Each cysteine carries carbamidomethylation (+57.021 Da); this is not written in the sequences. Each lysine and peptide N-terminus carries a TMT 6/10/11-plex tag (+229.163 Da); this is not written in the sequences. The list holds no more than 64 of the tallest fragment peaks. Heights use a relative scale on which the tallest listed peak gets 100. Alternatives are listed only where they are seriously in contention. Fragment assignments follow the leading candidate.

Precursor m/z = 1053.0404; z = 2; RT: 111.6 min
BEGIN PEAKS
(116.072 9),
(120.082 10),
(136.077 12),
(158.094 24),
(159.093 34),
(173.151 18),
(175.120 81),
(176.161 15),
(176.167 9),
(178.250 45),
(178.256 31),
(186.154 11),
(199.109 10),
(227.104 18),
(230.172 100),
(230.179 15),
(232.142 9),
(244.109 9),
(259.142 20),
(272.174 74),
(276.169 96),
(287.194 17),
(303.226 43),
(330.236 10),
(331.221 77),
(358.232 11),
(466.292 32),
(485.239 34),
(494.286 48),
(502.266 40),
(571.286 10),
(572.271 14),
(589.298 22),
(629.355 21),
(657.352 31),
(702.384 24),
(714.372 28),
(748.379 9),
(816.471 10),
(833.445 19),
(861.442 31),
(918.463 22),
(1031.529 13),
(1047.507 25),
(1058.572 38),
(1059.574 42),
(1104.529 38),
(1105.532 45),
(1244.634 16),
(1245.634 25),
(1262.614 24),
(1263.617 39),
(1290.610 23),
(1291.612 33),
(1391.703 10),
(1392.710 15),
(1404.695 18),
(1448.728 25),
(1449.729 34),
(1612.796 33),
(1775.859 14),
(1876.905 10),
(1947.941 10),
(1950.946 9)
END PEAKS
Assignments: {"intact tag": 230.172, "y2": 276.169, "y1": 175.120, "b1": 331.221, "b2": 494.286, "b8 iso1": 1105.532, "a1": 303.226, "y9 iso1": 1059.574, "y4": 502.266, "b8": 1104.529, "y9": 1058.572, "y13 iso1": 1449.729, "immonium W": 159.093, "y4-NH3": 485.239, "b9 iso1": 1291.612, "a2": 466.292, "b3": 657.352, "b5": 861.442, "b4": 714.372, "b7": 1047.507, "y13": 1448.728, "y11 iso1": 1245.634, "a9": 1262.614, "y6": 702.384, "y1-NH3": 158.094, "b9": 1290.610, "b6": 918.463, "y5": 589.298, "a3": 629.355, "y2-NH3": 259.142, "a5": 833.445, "internal-PE": 227.104, "y11": 1244.634, "y12 iso1": 1392.710, "y5-NH3": 572.271, "immonium Y": 136.077, "internal-PE-CO": 199.109, "y12": 1391.703, "immonium F": 120.082, "y5-H2O": 571.286, "internal-GW": 244.109}
Peptide call: TYYGFGEGWILSPETR
Estimated confidence: 99%
Formula: C96[13C]4H142N21[15N]O28; Monoisotopic mass: 2104.0468 Da; Error: +9.2 ppm; Intensity explained: 75%; Bonds covered: 14 of 15; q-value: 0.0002; Taxon: Desulfitobacterium hafniense; Neutral mass: 2104.066 Da; Residues the ladder does not order: P13-E14

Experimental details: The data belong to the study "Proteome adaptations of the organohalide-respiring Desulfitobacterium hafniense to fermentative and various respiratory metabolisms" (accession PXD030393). The sample was prepared from Desulfitobacterium hafniense DCB-2. Conditions of this sample: strain: DCB-2; material: cells; extract: OFF-Gel peptide fraction; fraction: 02. For digestion, trypsin was used. The instrument in this experiment was Orbitrap Fusion Lumos; ions were fragmented by HCD.